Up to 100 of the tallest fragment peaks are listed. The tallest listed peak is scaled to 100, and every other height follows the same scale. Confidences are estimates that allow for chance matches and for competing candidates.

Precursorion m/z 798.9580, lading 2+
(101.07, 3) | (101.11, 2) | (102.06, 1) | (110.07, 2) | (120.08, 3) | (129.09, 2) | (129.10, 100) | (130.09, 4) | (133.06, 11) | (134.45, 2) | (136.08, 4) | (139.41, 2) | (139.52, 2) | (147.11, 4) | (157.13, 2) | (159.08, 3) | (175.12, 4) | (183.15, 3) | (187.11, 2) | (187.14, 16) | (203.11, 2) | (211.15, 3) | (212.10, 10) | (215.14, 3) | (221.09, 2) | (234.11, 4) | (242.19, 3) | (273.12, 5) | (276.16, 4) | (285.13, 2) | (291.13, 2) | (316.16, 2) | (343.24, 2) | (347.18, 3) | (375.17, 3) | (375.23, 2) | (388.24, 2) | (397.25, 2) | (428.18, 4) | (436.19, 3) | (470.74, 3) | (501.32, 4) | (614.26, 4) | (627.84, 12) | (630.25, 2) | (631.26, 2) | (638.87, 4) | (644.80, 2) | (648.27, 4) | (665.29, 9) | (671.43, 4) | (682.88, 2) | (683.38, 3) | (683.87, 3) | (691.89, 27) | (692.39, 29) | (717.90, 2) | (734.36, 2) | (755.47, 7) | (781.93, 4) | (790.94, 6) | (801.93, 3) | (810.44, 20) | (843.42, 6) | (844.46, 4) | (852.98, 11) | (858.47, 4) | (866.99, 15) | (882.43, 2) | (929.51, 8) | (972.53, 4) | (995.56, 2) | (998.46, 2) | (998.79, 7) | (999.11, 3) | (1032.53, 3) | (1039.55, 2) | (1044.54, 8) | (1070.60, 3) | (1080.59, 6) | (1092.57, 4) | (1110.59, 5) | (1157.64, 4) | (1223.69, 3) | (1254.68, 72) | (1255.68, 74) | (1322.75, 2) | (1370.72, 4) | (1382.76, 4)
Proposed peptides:
- TIKPLDEEAVIAAAR (very strong, 99%)
Precursor mass error: +8.2 ppm; Share of listed intensity explained: 42%; Bonds covered: 8 of 14; Neutral mass: 1595.901 Da
Annotation: 101.11: imm. K, 102.06: imm. E, 175.12: y1, 187.14: a2, 215.14: b2, 343.24: b3, 388.24: y4, 501.32: y5, 627.84: y12^2, 671.43: y7, 682.88: y13-18^2, 683.38: y13-17^2, 691.89: y13^2, 692.39: y13^2 13C, 929.51: y9, 1044.54: y10, 1254.68: y12, 1255.68: y12 13C, 1382.76: y13

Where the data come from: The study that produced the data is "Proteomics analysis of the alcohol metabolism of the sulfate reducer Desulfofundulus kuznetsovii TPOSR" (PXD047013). The sample was taken from Desulfofundulus sp. TPOSR. Sample details: strain: TPOSR (DSM 110707); genome: GCF_011393055.1; material: cells; treatment: methanol (20 mM) as electron donor; time: mid-exponential phase. The protease used was trypsin. Recorded with HCD fragmentation (instrument: Orbitrap Exploris 480).